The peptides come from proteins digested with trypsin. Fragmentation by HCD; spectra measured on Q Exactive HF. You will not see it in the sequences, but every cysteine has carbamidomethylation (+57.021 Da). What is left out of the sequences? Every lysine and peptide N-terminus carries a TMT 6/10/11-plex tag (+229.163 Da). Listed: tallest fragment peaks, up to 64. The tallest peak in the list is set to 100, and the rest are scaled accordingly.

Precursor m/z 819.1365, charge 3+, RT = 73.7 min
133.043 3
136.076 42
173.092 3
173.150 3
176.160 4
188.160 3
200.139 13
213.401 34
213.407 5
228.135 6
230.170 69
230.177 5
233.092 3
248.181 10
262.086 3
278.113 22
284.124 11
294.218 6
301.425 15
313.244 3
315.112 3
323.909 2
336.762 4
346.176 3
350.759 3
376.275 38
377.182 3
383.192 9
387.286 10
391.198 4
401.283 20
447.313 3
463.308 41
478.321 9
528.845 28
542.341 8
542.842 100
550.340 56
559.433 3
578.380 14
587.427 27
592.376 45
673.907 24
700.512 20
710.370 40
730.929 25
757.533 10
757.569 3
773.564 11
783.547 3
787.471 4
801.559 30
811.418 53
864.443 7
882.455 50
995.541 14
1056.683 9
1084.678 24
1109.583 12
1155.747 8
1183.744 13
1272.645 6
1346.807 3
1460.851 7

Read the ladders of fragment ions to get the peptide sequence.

Precursor record: m/z 819.1365 | charge 3+ | neutral mass 2454.388 Da.

y series, read from the C-terminus, starting from water plus a proton (19.018):
y1 376.275: +357.257 = K(+229.16)
y2 463.308: +87.033 = S
y3 550.340: +87.032 = S
y4 710.370: +160.030 = C(+57.02)
y5 811.418: +101.048 = T
y6 882.455: +71.037 = A
y7 995.541: +113.086 = L/I
y8 1109.583: +114.042 = N
y9 1272.645: +163.062 = Y
Taking the last y ion from MH+ leaves 1182.75 = a gap of unknown composition

b ions in order from the N-terminus, measured from a proton (1.007):
b1 587.427: +586.420 = K(+229.16) with the terminal +229.16
b2 700.512: +113.085 = L/I
b3 801.559: +101.047 = T
b? 1084.678: +283.119 = maybe P + W; order not shown
b? 1183.744: +99.066 = V
b? 1346.807: +163.063 = Y
b? 1460.851: +114.044 = N

Sequence with mass gaps: KLT{283.119}VYNLATCSSK. I and L are not distinguished.

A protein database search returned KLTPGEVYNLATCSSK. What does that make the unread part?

PGE weighs 283.117, for the gap of 283.119.
The peptide's calculated mass is 2454.376 Da.

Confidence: 99%
Annotated peaks: y1 376.275 | y2 463.308 | y3 550.340 | y4 710.370 | y5 811.418 | y6 882.455 | y7 995.541 | y8 1109.583 | y9 1272.645 | b1 587.427 | b1^2 294.218 | b2 700.512 | b2^2 350.759 | b3 801.559 | b3^2 401.283 | b5^2 478.321 | b6 1084.678 | b6^2 542.842 | b7 1183.744 | b7^2 592.376 | b8 1346.807 | b8^2 673.907 | b9 1460.851 | b9^2 730.929 | b10^2 787.471 | y6-H2O 864.443 | b3-H2O 783.547 | a1 559.433 | a3 773.564 | a6 1056.683 | a7 1155.747 | internal AT 173.092 | internal NL-CO 200.139 | internal NL 228.135 | internal TC 262.086 | internal YN 278.113 | internal PGE 284.124 | internal VYN 377.182 | internal PGEV 383.192 | internal YNL 391.198 | imm C(cam) 133.043 | imm Y 136.076 | tag ion 230.170